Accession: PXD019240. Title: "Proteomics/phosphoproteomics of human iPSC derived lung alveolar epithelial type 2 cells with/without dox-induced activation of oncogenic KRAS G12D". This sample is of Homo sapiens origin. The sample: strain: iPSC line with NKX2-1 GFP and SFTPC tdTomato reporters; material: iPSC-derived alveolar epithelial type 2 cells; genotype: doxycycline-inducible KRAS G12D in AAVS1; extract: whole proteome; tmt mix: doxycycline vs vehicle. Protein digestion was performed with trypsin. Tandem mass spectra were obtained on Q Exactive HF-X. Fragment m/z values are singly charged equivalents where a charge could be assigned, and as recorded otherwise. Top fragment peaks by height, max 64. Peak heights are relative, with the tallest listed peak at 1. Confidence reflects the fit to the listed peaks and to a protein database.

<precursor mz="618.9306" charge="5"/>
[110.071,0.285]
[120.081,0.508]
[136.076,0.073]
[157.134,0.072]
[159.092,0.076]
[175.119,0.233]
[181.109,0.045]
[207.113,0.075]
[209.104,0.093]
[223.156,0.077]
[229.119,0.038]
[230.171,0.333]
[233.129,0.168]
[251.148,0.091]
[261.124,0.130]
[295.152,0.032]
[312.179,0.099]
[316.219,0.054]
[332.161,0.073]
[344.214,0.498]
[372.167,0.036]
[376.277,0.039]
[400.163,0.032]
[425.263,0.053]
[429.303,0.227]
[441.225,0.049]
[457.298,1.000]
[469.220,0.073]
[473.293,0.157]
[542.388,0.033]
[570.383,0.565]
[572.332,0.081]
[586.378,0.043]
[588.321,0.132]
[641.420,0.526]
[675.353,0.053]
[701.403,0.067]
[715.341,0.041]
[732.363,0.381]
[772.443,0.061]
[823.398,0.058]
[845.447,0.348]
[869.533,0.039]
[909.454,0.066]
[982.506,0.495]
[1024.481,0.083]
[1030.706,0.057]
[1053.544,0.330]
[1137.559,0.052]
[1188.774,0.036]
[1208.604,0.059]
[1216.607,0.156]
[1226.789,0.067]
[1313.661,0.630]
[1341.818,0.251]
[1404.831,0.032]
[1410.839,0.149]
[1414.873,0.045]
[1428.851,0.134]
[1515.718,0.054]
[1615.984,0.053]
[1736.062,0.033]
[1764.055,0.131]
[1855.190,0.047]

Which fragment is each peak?
110.071 (Imm-H) | 120.081 (Imm-F) | 136.076 (Imm-Y) | 175.119 (y1) | 181.109 (internal AH-CO) | 209.104 (internal AH) | 223.156 (internal HI-CO) | 229.119 (internal LD) | 230.171 (cleaved tag) | 233.129 (internal PY-CO) | 251.148 (internal HI) | 261.124 (internal PY) | 295.152 (y2-NH3) | 312.179 (y2) | 316.219 (a1) | 332.161 (internal PYA) | 344.214 (b1) | 372.167 (internal YAH) | 425.263 (y3) | 429.303 (a2) | 457.298 (b2) | 469.220 (internal PYAH) | 473.293 (internal DK[+229.1629]) | 542.388 (a3) | 570.383 (b3) | 572.332 (y4) | 586.378 (internal LDK[+229.1629]) | 588.321 (internal DK[+229.1629]D) | 641.420 (b4) | 675.353 (internal DK[+229.1629]DS) | 701.403 (internal LDK[+229.1629]D) | 715.341 (y5-NH3) | 732.363 (y5) | 845.447 (y6) | 869.533 (b6) | 982.506 (y7) | 1053.544 (y8) | 1216.607 (y9) | 1226.789 (b7) | 1313.661 (y10) | 1341.818 (b8) | 1410.839 (b9-H2O) | 1428.851 (b9) | 1515.718 (y12)

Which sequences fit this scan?
[+229.1629]-NLLALDK[+229.1629]DSFSDPYAHIC[+57.0215]FLHR
Confidence: confident, 99%
Also possible: n/a

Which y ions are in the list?
y1, y2, y3, y4, y5, y6, y7, y8, y9, y10 and y12.

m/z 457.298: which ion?
Peak m/z 457.298 -> b2: the first 2 residues (NL), charge 1+.

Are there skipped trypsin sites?
1, C-terminal to K7.

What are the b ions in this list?
b1, b2, b3, b4, b6, b7, b8 and b9.